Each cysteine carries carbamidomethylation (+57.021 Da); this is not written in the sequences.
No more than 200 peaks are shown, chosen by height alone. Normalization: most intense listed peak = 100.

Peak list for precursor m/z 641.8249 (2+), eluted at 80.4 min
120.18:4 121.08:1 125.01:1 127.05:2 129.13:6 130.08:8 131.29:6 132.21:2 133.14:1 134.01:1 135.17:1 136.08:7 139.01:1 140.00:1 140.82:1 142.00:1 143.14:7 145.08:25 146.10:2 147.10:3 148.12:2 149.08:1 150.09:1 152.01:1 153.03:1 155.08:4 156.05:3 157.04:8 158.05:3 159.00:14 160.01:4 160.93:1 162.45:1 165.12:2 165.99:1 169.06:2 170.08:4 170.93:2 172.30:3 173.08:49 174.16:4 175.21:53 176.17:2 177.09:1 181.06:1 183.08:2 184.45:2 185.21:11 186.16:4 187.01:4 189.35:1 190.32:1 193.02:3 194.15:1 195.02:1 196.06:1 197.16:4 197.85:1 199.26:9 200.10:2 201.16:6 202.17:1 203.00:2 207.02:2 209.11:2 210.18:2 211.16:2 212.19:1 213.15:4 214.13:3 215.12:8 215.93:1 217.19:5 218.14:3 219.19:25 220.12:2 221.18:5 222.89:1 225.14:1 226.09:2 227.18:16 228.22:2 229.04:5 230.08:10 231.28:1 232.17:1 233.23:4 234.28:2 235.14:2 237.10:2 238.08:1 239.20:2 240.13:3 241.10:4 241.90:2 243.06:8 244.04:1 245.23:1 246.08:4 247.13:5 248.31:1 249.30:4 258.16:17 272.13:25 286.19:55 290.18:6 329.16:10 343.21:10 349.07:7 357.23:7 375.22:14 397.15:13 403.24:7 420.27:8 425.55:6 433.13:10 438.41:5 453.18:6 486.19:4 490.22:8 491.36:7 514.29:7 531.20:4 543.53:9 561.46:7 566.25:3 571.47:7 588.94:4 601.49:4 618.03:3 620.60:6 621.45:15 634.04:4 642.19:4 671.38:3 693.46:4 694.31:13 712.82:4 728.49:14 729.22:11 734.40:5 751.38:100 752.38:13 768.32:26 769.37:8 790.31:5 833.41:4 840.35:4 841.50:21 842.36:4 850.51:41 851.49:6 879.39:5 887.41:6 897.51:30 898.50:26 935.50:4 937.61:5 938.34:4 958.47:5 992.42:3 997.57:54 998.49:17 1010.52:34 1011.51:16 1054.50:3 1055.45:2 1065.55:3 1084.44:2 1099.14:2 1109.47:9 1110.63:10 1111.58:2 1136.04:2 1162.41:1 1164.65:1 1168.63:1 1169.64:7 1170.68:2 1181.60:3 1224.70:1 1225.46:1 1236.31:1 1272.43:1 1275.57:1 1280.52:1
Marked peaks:
175.21,y1
290.18,y2
403.24,y3
694.31,y5
751.38,y6
850.51,y7
997.57,y8
1110.63,y9
173.08,b2
286.19,b3
433.13,b4
272.13,y2-H2O
833.41,y7-NH3
155.08,b2-H2O
145.08,a2
258.16,a3
120.18,imm(F)
136.08,imm(Y)
851.49,y7 M+1
998.49,y8 M+1
1111.58,y9 M+1
Putative peptide: DGIFVGYQLDR (confidence 99%)
Modified residues: none | Molecular formula: C58H87N15O18 | Theoretical neutral mass: 1281.6354 Da | Error: -0.1 ppm | Intensity explained: 39% | Backbone bonds with an ion: 8 of 10 | From protein: Modulator of DNA gyrase (MSMEG_4464, A0R0P9) | Residues: 339-349 | Taxon: Mycolicibacterium smegmatis

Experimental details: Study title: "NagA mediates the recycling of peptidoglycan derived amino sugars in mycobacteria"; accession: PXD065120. Sample origin: Mycolicibacterium smegmatis. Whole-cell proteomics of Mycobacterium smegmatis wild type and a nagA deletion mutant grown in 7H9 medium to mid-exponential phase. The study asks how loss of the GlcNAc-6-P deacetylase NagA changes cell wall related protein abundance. The sample: material: whole cells; medium: Middlebrook 7H9; time: mid-exponential phase (OD600 0.8); genotype: nagA deletion mutant. The digest was prepared with trypsin. Instrument used: Orbitrap Fusion. Fragment tolerance: 0.5 m/z.